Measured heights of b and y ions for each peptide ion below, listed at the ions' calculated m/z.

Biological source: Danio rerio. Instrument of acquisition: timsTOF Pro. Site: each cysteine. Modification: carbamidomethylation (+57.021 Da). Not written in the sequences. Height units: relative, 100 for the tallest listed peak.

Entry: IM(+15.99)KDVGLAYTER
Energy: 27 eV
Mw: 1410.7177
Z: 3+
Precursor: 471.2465
MZ: [195.114,261.127,284.640,302.162,304.162,387.215,389.222,405.209,405.211,454.745,504.249,504.265,512.259,568.273,576.306,603.317,619.310,639.310,649.824,660.339,752.394,773.423,809.415,844.460,908.484,1023.511]
intensity: [5,1,14,7,8,7,4,75,45,4,14,1,2,72,15,5,2,100,4,18,13,2,17,7,9,8]
ann: ["b3 2+","b2","y4 2+","b5 2+","y2","b7 2+","b3","y3","y7 2+","y8 2+","b4","b9 2+","y9 2+","y4","y10 2+","b5","b11 2+","y5","y11 2+","b6","y6","b7","y7","b8","y8","y9"]

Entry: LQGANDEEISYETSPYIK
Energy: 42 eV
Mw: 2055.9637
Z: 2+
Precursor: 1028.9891
MZ: [242.150,260.197,299.171,370.208,423.260,484.251,520.313,599.278,607.345,708.393,728.321,837.435,857.364,970.448,1000.499,1057.480,1087.531,1200.615,1220.543,1329.657,1458.700,1573.727]
intensity: [80,45,61,75,76,75,100,50,74,29,57,42,50,33,97,12,55,12,16,36,12,39]
ann: ["b2","y2","b3","b4","y3","b5","y4","b6","y5","y6","b7","y7","b8","b9","y8","b10","y9","y10","b11","y11","y12","y13"]

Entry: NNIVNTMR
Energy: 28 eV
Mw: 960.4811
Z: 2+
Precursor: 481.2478
MZ: [229.093,306.159,342.177,407.207,521.250,620.318,733.403,847.445]
intensity: [8,5,14,8,32,100,33,18]
ann: ["b2","y2","b3","y3","y4","y5","y6","y7"]

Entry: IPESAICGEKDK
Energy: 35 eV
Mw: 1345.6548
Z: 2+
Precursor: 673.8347
MZ: [262.140,340.187,390.235,427.219,498.256,519.277,576.299,611.340,736.329,771.371,828.392,849.413,920.451,957.435,1007.483,1136.525,1200.557,1233.578]
intensity: [15,27,100,30,58,21,45,37,62,5,12,14,18,7,28,29,5,5]
ann: ["y2","b3","y3","b4","b5","y4","y5","b6","y6","b7","b8","y7","y8","b9","y9","y10","b11","y11"]

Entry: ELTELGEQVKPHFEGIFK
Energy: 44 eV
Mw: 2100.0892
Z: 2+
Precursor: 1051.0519
MZ: [464.287,473.224,586.308,593.329,643.330,740.398,772.372,877.457,900.431,974.509,999.499,1102.604,1329.731,1458.774]
intensity: [26,67,13,20,100,87,13,25,12,12,48,33,11,42]
ann: ["y4","b4","b5","y5","b6","y6","b7","y7","b8","y8","b9","y9","y11","y12"]

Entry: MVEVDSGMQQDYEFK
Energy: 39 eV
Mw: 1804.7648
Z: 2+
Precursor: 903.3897
MZ: [231.116,294.181,360.159,423.224,459.227,574.254,586.287,661.286,701.314,718.308,829.373,849.348,957.431,977.407,1088.472,1145.493,1232.525,1347.552,1383.556,1446.621]
intensity: [34,24,100,35,34,62,26,36,39,20,66,19,37,23,21,7,7,17,20,10]
ann: ["b2","y2","b3","y3","b4","b5","y4","b6","y5","b7","y6","b8","y7","b9","y8","y9","y10","y11","b12","y12"]

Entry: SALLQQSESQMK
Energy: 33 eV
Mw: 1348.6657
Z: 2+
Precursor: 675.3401
MZ: [272.160,278.153,385.245,406.212,493.244,513.303,622.286,641.362,709.319,728.394,837.377,965.436,1072.527,1078.520,1203.567]
intensity: [100,28,82,11,25,37,50,14,60,49,72,47,11,33,40]
ann: ["b3","y2","b4","y3","y4","b5","y5","b6","y6","b7","y7","y8","b10","y9","b11"]

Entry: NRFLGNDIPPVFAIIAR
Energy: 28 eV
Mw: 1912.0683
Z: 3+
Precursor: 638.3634
MZ: [271.151,294.666,345.719,351.688,359.240,409.201,418.220,443.779,465.743,472.324,492.305,514.270,531.304,543.361,562.796,588.325,690.430,702.368,789.498,817.395,886.551,930.479,983.604,1223.653]
intensity: [9,10,19,11,9,12,5,24,12,9,100,8,12,16,10,2,15,13,9,61,17,30,37,5]
ann: ["b2","b5 2+","y6 2+","b6 2+","y3","b7 2+","b3","y8 2+","b8 2+","y4","y9 2+","b9 2+","b4","y5","b10 2+","b5","y6","b6","y7","b7","y8","b8","y9","b11"]

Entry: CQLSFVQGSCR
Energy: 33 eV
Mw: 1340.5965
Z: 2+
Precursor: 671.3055
MZ: [289.096,402.181,422.182,479.203,489.213,607.262,706.330,735.349,853.398,863.408,920.429,940.431,1053.515]
intensity: [100,65,47,81,23,59,48,74,58,26,38,73,56]
ann: ["b2","b3","y3","y4","b4","y5","y6","b6","y7","b7","b8","y8","y9"]

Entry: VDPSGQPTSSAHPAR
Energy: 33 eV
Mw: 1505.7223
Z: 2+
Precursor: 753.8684
MZ: [343.209,399.187,456.209,480.268,551.305,584.267,638.337,681.320,725.369,782.368,826.417,923.469,1027.469,1051.528,1108.549,1195.581,1292.634]
intensity: [100,25,48,25,22,48,9,25,30,29,9,52,32,10,7,10,36]
ann: ["y3","b4","b5","y4","y5","b6","y6","b7","y7","b8","y8","y9","b11","y10","y11","y12","y13"]